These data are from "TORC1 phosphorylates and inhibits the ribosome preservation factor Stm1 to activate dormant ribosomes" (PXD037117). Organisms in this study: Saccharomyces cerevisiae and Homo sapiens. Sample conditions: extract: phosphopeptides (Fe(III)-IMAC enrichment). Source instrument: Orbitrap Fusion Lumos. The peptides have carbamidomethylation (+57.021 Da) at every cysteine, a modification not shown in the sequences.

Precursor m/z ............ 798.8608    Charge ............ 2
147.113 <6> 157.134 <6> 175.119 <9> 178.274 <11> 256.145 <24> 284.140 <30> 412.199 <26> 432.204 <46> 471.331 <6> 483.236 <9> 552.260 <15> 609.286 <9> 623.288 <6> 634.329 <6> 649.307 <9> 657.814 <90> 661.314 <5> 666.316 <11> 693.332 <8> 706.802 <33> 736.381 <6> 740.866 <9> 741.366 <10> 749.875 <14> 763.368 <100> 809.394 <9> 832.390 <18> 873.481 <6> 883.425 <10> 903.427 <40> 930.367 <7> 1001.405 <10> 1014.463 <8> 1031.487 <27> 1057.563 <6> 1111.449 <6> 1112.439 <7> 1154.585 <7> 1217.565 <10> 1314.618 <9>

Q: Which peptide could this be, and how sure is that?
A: LAPWQAS[Phospho]PPHPCR [near certain]

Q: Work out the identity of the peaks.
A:
m/z 763.368: y6
m/z 657.814: y11-98(2+)
m/z 432.204: y3
m/z 903.427: y8-98
m/z 706.802: y11(2+)
m/z 284.140: int. PW
m/z 1031.487: y9-98
m/z 412.199: int. PWQ
m/z 256.145: int. PW-28
m/z 832.390: y7-98
m/z 749.875: p-98(2+)
m/z 666.316: y5
m/z 1217.565: y10-98
m/z 1001.405: y8
m/z 1314.618: y11-98
m/z 483.236: int. APWQ
m/z 609.286: y10-98(2+)
m/z 175.119: y1
m/z 693.332: y12-98(2+)
m/z 1112.439: y9-17
m/z 930.367: y7
m/z 157.134: a2
m/z 736.381: b7-98
m/z 1111.449: y9-18

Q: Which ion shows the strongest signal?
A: The ion at m/z 763.368 is y6, corresponding to the last 6 residues (PPHPCR), charge 1+.